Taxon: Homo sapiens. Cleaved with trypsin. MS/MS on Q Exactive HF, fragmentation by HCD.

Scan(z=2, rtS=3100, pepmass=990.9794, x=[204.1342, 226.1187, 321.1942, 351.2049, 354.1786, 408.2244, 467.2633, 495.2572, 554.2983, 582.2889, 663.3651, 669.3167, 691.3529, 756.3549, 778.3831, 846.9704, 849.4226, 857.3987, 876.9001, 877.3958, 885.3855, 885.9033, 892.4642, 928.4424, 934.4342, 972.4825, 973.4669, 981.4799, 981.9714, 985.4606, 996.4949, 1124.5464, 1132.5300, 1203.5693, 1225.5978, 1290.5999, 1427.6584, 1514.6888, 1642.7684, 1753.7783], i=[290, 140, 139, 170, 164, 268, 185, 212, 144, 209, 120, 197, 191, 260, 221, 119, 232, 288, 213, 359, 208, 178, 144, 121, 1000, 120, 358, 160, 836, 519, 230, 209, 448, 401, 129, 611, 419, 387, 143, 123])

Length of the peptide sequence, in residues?
Its length is 20 residues.

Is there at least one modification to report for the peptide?
No.

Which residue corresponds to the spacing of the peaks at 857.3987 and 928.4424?
Taking the difference yields 71.0437, in agreement with alanine (A), residue mass 71.0371.

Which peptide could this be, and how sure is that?
1. LPQQSHSAFGATSSSSGFGK [0.99]

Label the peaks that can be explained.
  204.13 y2
  351.20 y3
  408.22 y4
  495.26 y5
  582.29 y6
  669.32 y7
  756.35 y8
  857.40 y9
  928.44 y10
  985.46 y11
  1132.53 y12
  1203.57 y13
  1290.60 y14
  1427.66 y15
  1514.69 y16
  1642.77 y17
  885.90 y18++
  934.43 y19++
  467.26 b4
  554.30 b5
  691.35 b6
  778.38 b7
  849.42 b8
  996.49 b9
  1124.55 b11
  1225.60 b12
  1753.78 y18-NH3
  876.90 y18-H2O++
  877.40 y18-NH3++
  321.19 b3-H2O
  981.97 precursor-H2O++
  226.12 internal PQ
  354.18 internal PQQ

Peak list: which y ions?
y2, y3, y4, y5, y6, y7, y8, y9, y10, y11, y12, y13, y14, y15, y16, y17, y18 and y19.

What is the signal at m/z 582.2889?
m/z: 582.2889 | Ion: y6 | Description: the last 6 residues (SSGFGK), charge 1+

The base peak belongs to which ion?
m/z 934.4342 is y19++: the last 19 residues (PQQSHSAFGATSSSSGFGK), charge 2+.